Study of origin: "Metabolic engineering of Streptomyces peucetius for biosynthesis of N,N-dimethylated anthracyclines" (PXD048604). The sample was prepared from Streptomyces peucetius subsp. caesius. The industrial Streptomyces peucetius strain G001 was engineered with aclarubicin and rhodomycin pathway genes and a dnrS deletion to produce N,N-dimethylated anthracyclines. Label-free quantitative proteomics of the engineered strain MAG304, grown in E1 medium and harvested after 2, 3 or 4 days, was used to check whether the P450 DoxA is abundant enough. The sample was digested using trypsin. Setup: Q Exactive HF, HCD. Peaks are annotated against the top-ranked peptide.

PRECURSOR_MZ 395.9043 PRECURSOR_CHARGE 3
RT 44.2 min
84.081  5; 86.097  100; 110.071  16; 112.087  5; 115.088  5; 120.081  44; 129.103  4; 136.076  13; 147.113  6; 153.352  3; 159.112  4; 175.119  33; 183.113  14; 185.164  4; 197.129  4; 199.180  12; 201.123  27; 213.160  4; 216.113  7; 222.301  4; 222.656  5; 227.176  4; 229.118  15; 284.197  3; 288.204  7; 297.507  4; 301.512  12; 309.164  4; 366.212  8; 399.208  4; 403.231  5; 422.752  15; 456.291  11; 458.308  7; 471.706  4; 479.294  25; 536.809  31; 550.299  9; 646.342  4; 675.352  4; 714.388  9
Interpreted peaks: imm. L/I (86.097), imm. R-NH3 (112.087), y1 (175.119), internal-LL-CO (199.180), a2 (201.123), y3^2 (222.656), internal-LL (227.176), b2 (229.118), y6^2 (366.212), y7^2 (422.752), y8^2 (479.294), y9^2 (536.809), y6-NH3 (714.388)
Peptide matches:
- IDLLSAELRR, probability 99%
Formula: C51H92N16O16; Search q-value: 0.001; Taxon: Streptomyces peucetius; Observed mass: 1184.691 Da; Residues the ladder does not order: S5-E7, L8-R9